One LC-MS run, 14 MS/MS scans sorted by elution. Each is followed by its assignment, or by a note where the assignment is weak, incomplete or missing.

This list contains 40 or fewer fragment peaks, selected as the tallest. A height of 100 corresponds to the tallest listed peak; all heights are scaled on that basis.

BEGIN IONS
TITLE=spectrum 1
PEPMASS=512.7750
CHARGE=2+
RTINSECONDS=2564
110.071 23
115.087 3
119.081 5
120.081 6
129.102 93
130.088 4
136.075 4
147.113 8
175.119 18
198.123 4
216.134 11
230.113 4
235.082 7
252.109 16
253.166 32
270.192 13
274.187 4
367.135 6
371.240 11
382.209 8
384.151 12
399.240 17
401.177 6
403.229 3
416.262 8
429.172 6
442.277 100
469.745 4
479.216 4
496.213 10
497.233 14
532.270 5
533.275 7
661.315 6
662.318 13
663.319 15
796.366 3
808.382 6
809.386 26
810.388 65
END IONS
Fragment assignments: no assignments
Top candidate: no reliable match

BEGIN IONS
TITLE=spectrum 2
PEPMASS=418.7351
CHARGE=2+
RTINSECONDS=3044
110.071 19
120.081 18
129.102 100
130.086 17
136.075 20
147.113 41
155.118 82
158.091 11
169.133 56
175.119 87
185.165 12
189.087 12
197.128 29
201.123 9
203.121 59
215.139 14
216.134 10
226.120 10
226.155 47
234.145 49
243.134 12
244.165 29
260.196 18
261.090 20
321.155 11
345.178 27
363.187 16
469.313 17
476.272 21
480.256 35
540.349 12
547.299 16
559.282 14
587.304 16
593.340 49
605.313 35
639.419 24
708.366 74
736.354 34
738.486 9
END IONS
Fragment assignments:
immonium Y 136.08
y1-NH3 158.09
y1 175.12
a2 216.13
b2-H2O 226.12
y2-NH3 321.16
y4 480.26
y5 593.34
y6 708.37
Top candidate: KDIAAYR
Posterior probability: 95%
Chemical formula: C37H61N11O11
Probably co-isolated: VMELESK [z=2] - y1 147.11, y2 234.15, y3 363.19, y4 476.27, y5 605.31, y6 736.35

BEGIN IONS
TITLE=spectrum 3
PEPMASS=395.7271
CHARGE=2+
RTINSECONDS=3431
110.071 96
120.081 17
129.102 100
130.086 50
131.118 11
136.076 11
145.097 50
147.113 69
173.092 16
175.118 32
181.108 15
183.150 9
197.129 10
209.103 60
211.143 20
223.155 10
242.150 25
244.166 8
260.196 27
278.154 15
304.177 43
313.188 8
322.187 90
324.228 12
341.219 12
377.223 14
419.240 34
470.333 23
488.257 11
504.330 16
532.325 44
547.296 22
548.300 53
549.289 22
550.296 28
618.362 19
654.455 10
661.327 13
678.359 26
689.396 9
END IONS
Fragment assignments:
y1-H2O 129.10
y1-NH3 130.09
a2 145.10
y1 147.11
b2 173.09
y2 278.15
int(ALQ) 313.19
int(LQV) 341.22
y3 377.22
y4-NH3 488.26
y5 618.36
y6 689.40
Top candidate: TALQVMK
Posterior probability: 85%
Other candidates: other, probability 15%
Chemical formula: C34H63N9O10S
Probably co-isolated: HAIPIIK [z=2] - b2 209.10, y2 260.20, b3 322.19, b4 419.24, y4 470.33, b5 532.33, y6 654.46

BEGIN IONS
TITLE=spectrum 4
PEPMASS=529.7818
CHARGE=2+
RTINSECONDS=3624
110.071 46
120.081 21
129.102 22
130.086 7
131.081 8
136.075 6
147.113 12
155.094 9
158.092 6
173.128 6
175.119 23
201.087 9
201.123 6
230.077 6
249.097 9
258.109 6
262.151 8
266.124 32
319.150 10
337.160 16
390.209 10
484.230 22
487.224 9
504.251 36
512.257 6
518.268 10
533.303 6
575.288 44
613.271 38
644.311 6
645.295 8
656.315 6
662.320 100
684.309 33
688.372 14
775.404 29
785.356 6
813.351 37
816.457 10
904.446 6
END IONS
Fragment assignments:
y1-NH3 158.09
y1 175.12
b3 258.11
y6 518.27
y8 688.37
Top candidate: AGELGLGGAGTR
Posterior probability: 60%
Other candidates: other, probability 40%
Probably co-isolated: HQAFEAELSANQSR [z=3] - y2 262.15, b2 266.12, b3 337.16, y3 390.21, b4 484.23, y4 504.25, y5 575.29, b5 613.27, y6 662.32, b6 684.31, y7 775.40, b7 813.35, y8 904.45

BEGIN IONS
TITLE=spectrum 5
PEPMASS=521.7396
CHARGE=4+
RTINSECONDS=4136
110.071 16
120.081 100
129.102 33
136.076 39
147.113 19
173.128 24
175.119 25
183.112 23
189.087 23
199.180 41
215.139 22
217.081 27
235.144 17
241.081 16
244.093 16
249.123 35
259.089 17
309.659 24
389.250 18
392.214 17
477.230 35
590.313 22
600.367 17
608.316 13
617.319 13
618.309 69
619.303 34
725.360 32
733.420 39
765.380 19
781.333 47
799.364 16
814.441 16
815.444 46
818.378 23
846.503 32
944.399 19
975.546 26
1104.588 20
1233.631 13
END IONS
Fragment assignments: no assignments
Top candidate: unknown
Seems to contain ions of: ISEEEELDTKLTR [z=3] - y1 175.12, y3 389.25, y6 733.42, y7 846.50, y8 975.55, y9 1104.59, y10 1233.63

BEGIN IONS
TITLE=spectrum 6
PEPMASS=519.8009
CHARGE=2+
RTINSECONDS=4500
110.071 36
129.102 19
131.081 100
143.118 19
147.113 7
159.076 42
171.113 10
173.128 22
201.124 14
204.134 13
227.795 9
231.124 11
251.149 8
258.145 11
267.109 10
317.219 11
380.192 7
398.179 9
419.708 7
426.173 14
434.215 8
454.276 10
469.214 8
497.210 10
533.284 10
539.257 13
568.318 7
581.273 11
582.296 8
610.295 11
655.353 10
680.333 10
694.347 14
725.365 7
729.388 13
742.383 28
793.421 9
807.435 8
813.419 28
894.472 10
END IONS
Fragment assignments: no assignments
Top candidate: no reliable match
Seems to contain ions of: SAVADKHELLSLASSNHLGK [z=4] - y1 147.11, b2 159.08, y2 204.13, b3 258.15, y3 317.22, y4 454.28, y5 568.32, y6 655.35, y7 742.38, y8 813.42

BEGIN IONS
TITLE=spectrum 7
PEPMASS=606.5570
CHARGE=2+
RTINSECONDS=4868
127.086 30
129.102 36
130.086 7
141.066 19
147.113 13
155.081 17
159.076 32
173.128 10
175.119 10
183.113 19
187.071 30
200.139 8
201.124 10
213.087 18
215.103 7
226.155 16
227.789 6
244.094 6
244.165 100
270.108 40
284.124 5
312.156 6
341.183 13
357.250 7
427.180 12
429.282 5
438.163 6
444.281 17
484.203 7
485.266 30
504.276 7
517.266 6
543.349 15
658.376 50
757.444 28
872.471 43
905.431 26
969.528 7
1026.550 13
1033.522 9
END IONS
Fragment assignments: no assignments
Top candidate: unknown
Seems to contain ions of: GEGPDVDVSLPK [z=2] - y1 147.11, b2 187.07, b3 244.09, y2 244.17, y3 357.25, y4 444.28, y5 543.35, y6 658.38, y7 757.44, y8 872.47, y9 969.53, y10 1026.55

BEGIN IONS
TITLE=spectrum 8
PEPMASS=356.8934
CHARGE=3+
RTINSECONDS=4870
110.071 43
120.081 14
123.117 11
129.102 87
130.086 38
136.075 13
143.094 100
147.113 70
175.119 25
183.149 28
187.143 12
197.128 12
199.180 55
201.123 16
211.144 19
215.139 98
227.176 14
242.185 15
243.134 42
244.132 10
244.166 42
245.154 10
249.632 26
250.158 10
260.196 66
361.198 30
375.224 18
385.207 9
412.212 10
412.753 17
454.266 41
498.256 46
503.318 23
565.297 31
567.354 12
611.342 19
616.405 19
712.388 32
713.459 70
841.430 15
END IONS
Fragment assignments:
y1-H2O 129.10
y1-NH3 130.09
y1 147.11
a2 199.18
b2 227.18
y2-H2O 242.19
y2 260.20
y3 375.22
int(PLKD) 454.27
y4 503.32
int(PLKDL) 567.35
y5 616.41
y6 713.46
Top candidate: LLEPLKDLK
Posterior probability: 99%
Chemical formula: C50H89N11O14
Probably co-isolated: LLETIHWR [z=3] - y1 175.12, y2 361.20, y3 498.26, y4 611.34, y5 712.39, y6 841.43

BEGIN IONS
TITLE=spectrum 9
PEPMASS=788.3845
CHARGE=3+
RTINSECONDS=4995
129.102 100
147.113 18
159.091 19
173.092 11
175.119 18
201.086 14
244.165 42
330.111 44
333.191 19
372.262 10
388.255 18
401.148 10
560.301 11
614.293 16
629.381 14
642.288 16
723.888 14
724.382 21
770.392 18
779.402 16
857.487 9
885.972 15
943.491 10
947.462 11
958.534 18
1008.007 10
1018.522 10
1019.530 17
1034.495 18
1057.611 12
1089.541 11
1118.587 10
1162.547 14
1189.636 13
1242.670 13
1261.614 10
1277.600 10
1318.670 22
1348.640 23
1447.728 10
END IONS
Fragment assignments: no assignments
Top candidate: unidentified

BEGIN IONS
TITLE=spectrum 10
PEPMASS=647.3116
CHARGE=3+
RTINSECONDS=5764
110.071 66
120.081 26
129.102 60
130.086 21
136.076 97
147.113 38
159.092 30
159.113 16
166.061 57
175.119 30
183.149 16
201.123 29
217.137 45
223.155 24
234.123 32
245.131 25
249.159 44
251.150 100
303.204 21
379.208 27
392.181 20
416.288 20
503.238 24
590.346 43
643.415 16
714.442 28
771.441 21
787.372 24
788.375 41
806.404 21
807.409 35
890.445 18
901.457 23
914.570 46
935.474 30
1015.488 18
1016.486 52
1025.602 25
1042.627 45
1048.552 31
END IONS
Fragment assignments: no assignments
Top candidate: unidentified

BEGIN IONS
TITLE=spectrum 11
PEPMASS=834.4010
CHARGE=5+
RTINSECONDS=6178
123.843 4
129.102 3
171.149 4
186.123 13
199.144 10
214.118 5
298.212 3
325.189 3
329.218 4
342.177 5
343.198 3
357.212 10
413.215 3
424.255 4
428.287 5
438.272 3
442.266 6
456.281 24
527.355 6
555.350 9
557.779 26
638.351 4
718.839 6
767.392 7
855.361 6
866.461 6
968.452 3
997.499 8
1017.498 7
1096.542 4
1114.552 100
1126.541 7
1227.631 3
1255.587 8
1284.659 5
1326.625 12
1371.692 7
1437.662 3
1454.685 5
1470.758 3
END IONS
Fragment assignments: no assignments
Top candidate: none found
Seems to contain ions of: NVQAEEMVEFSSGLK [z=2] - b2 214.12, b3 342.18, b4 413.22, y6 638.35, y7 767.39, y8 866.46, y9 997.50, y10 1126.54, y11 1255.59, y12 1326.63, y13 1454.69

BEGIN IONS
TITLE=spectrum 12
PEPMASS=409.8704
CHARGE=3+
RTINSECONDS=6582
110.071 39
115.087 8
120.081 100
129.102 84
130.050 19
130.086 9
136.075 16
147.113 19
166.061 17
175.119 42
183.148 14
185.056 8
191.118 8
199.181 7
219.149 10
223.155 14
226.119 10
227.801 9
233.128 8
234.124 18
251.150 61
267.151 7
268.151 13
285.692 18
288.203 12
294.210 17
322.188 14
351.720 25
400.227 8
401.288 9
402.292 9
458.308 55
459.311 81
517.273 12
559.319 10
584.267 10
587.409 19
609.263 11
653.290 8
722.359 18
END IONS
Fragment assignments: no assignments
Top candidate: unknown

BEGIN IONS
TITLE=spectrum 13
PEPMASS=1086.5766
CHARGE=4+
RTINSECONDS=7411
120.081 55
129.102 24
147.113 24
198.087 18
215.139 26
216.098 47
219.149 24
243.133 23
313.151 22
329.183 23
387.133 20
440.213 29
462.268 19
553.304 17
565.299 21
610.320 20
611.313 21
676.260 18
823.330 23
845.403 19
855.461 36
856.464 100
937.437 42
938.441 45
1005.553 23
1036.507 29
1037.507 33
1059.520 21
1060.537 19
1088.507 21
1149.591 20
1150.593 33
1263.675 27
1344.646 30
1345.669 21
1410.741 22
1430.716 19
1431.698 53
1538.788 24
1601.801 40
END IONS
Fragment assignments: no assignments
Top candidate: none found

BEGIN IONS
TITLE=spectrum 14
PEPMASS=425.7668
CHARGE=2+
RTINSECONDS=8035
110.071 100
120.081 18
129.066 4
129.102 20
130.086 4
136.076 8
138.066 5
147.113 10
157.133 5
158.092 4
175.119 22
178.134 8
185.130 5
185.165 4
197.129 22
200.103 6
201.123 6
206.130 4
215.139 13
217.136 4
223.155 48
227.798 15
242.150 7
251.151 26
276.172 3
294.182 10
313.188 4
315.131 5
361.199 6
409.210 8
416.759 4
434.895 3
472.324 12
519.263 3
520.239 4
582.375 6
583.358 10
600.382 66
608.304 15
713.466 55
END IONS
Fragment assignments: no assignments
Top candidate: no reliable match

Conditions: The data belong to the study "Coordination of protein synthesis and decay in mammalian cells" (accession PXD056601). Derived from Mus musculus. Digest: trypsin. How were the spectra acquired? On Orbitrap Exploris 480, using HCD.